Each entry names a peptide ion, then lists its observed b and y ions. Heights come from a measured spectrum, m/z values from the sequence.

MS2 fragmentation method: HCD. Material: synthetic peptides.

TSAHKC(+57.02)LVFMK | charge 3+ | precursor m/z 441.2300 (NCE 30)
[147.1128, 70] y1
[189.0870, 25] b2
[278.1533, 47] y2
[343.1580, 10] b6 2+
[397.1830, 6] b4
[399.7000, 11] b7 2+
[425.2217, 67] y3
[449.2342, 5] b8 2+
[463.2535, 16] y7 2+
[522.7684, 14] b9 2+
[524.2901, 33] y4
[525.2780, 11] b5
[531.7830, 100] y8 2+
[567.3016, 62] y9 2+
[610.8176, 92] y10 2+
[637.3742, 18] y5
[685.3086, 4] b6
[797.4048, 44] y6
[798.3927, 18] b7
[897.4611, 4] b8
[925.4998, 45] y7

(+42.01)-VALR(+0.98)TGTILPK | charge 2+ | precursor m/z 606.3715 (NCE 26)
[147.1128, 16] y1
[213.1234, 48] b2
[244.1656, 82] y2
[326.2074, 38] b3
[357.2496, 19] y3
[443.7715, 15] y8 2+
[483.2926, 5] b4
[500.3135, 23] y9 2+
[535.8320, 13] y10 2+
[628.4028, 35] y6
[729.4505, 100] y7
[886.5356, 35] y8
[999.6197, 6] y9
[1070.6569, 6] y10

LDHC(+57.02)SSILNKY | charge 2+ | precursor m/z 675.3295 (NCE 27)
[182.0812, 100] y1
[310.1761, 60] y2
[366.1772, 47] b3
[424.2191, 25] y3
[526.2078, 20] b4
[537.3031, 23] y4
[561.2740, 90] y9 2+
[584.7926, 25] b10 2+
[618.7875, 30] y10 2+
[700.2719, 31] b6
[813.3560, 70] b7
[824.4512, 15] y7
[926.4400, 69] b8
[984.4819, 38] y8
[1040.4829, 97] b9

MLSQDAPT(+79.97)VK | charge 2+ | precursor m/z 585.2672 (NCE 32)
[147.1128, 40] y1
[245.1318, 79] b2
[246.1812, 15] y2
[332.1638, 19] b3
[524.2480, 25] y4
[595.2851, 34] y5
[710.3121, 39] y6
[838.3706, 7] y7
[925.4026, 100] y8
[1038.4867, 16] y9

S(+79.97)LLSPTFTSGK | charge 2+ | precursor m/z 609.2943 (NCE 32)
[147.1128, 15] y1
[204.1343, 3] y2
[270.1448, 4] y5 2+
[281.0897, 11] b2
[291.1663, 5] y3
[369.1951, 11] y7 2+
[392.2140, 11] y4
[394.1738, 12] b3
[539.2824, 7] y5
[640.3301, 5] y6
[737.3828, 65] y7
[824.4149, 100] y8
[937.4989, 22] y9

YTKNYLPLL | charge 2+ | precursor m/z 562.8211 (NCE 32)
[132.1019, 30] y1
[245.1860, 29] y2
[265.1183, 9] b2
[342.2387, 100] y3
[392.2054, 8] b6 2+
[393.2133, 4] b3
[440.7318, 19] b7 2+
[455.3228, 7] y4
[507.2562, 13] b4
[670.3195, 29] b5
[783.4036, 80] b6
[860.5240, 11] y7
[880.4564, 10] b7
[961.5717, 5] y8
[993.5404, 12] b8

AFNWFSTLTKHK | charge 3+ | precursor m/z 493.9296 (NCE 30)
[147.1128, 19] y1
[219.1128, 48] b2
[284.1717, 34] y2
[333.1557, 11] b3
[364.2267, 2] y6 2+
[407.7427, 11] y7 2+
[412.2667, 10] y3
[481.2769, 30] y8 2+
[513.3143, 24] y4
[574.3166, 47] y9 2+
[626.3984, 16] y5
[631.3380, 100] y10 2+
[704.8723, 21] y11 2+
[727.4461, 21] y6
[814.4781, 77] y7
[961.5466, 59] y8
[1147.6259, 2] y9

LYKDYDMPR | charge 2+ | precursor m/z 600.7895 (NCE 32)
[175.1190, 9] y1
[272.1717, 10] y2
[277.1547, 7] b2
[403.2122, 39] y3
[462.7158, 62] y7 2+
[518.2391, 13] y4
[520.2766, 8] b4
[544.2475, 25] y8 2+
[681.3025, 49] y5
[796.3294, 100] y6
[798.3668, 3] b6
[924.4244, 70] y7
[1087.4877, 11] y8

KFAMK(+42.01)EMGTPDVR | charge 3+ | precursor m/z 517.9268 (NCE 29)
[175.1190, 11] y1
[243.6372, 45] y4 2+
[274.1874, 100] y2
[294.1610, 6] y5 2+
[324.6805, 15] b5 2+
[347.2078, 4] b3
[389.2018, 25] b6 2+
[478.2483, 15] b4
[486.2671, 84] y4
[587.3148, 16] y5
[644.3362, 86] y6
[648.3538, 32] b5
[775.3767, 30] y7
[777.3964, 77] b6
[904.4193, 5] y8
[908.4368, 12] b7
[965.4583, 12] b8
[1066.5060, 4] b9

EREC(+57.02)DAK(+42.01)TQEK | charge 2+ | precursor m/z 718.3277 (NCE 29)
[147.1128, 40] y1
[276.1554, 40] y2
[286.1510, 9] b2
[404.2140, 22] y3
[415.1936, 2] b3
[466.2005, 15] b7 2+
[505.2617, 44] y4
[516.7244, 13] b8 2+
[575.2242, 4] b4
[580.7537, 5] b9 2+
[645.2750, 21] b10 2+
[653.8065, 75] y10 2+
[675.3672, 17] y5
[690.2512, 100] b5
[746.4043, 66] y6
[761.2883, 23] b6
[861.4312, 3] y7
[931.3938, 71] b7
[1021.4619, 4] y8
[1032.4415, 36] b8
[1150.5045, 14] y9
[1160.5001, 46] b9
[1289.5426, 57] b10

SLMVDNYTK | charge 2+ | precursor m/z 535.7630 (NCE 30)
[147.1128, 5] y1
[201.1234, 50] b2
[248.1605, 9] y2
[332.1638, 7] b3
[411.2238, 7] y3
[435.7049, 7] y7 2+
[525.2667, 13] y4
[640.2937, 39] y5
[739.3621, 58] y6
[870.4026, 100] y7

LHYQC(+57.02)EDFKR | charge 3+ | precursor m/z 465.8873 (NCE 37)
[175.1190, 77] y1
[225.6448, 47] y3 2+
[251.1503, 100] b2
[271.6397, 7] b4 2+
[283.1583, 6] y4 2+
[303.2139, 49] y2
[347.6796, 1] y5 2+
[414.2136, 32] b3
[427.6949, 6] y6 2+
[450.2823, 85] y3
[491.7242, 3] y7 2+
[542.2722, 12] b4
[547.2240, 1] b8 2+
[565.3093, 63] y4
[573.2559, 6] y8 2+
[641.7853, 3] y9 2+
[694.3519, 31] y5
[702.3028, 2] b5
[854.3825, 57] y6
[982.4411, 10] y7
[1145.5044, 7] y8